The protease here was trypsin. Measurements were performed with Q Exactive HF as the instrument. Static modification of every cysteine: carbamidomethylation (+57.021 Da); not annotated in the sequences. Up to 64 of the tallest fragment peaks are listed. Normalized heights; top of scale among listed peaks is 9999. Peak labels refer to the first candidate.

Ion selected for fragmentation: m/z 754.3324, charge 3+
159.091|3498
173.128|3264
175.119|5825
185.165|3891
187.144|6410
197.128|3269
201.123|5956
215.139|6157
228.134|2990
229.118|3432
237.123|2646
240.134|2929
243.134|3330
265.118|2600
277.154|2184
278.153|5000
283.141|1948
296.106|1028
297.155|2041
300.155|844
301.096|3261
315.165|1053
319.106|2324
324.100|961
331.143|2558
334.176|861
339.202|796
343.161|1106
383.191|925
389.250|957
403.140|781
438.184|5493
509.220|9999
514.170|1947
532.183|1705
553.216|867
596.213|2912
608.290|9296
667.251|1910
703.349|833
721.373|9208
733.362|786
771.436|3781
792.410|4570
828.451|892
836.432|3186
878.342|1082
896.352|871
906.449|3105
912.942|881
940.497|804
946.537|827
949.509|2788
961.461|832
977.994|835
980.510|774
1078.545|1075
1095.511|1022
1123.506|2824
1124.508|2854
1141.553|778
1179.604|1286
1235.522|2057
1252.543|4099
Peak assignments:
y2 +MK	278.153
y3 +C	438.184
y4 +A	509.220
y5 +V	608.290
y6 +L	721.373
y7 +A	792.410
y8 +N	906.449
y10 +GC	1123.506
y11 +E	1252.543
b3 +ASC	319.106
b5 +YN	596.213
b6 +A	667.251
b8 +QT	896.352
y11-NH3	1235.522
b3-H2O	301.096
b8-H2O	878.342
IEG internal	300.155
VAC internal	331.143
GCNA internal	403.140
y10 13C	1124.508
Possible peptides:
  ASCYNAQTIEGCNALVACMK (99%)
Modified residues: only the fixed ones
Monoisotopic mass: 2259.9745 Da
Precursor mass error: +0.4 ppm
Explained intensity: 44%
Cleavages seen: 13 of 19
Observed mass: 2259.975 Da